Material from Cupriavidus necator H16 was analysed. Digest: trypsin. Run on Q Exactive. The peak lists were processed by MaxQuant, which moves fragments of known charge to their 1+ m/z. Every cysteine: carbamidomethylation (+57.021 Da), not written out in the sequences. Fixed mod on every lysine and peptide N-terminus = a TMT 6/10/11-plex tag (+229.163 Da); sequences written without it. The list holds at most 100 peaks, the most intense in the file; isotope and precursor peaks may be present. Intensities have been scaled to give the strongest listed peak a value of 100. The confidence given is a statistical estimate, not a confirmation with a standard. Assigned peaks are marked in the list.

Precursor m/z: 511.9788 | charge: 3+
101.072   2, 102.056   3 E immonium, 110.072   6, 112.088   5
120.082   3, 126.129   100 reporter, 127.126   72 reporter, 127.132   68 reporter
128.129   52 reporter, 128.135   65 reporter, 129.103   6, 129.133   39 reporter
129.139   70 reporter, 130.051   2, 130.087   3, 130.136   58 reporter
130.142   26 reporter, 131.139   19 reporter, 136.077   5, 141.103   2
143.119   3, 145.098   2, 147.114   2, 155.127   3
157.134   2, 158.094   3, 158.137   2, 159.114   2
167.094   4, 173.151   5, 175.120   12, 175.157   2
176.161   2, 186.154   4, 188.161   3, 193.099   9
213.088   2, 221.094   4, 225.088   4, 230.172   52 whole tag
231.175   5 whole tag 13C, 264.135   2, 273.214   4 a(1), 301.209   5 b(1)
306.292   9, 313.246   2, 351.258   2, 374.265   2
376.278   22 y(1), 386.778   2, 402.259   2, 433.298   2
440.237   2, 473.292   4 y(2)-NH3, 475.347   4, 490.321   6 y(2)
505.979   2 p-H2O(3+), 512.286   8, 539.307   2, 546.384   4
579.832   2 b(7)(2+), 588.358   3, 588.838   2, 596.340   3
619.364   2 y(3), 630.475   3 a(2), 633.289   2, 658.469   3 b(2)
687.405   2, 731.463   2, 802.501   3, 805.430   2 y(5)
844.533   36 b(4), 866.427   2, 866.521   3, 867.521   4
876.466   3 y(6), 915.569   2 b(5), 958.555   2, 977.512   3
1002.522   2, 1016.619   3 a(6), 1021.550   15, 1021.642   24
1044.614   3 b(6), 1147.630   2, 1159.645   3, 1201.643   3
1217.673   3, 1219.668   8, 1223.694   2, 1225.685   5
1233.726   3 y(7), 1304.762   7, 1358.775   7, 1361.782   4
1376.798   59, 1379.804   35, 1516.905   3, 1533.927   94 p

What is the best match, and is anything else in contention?
1. AKADAENK [99%]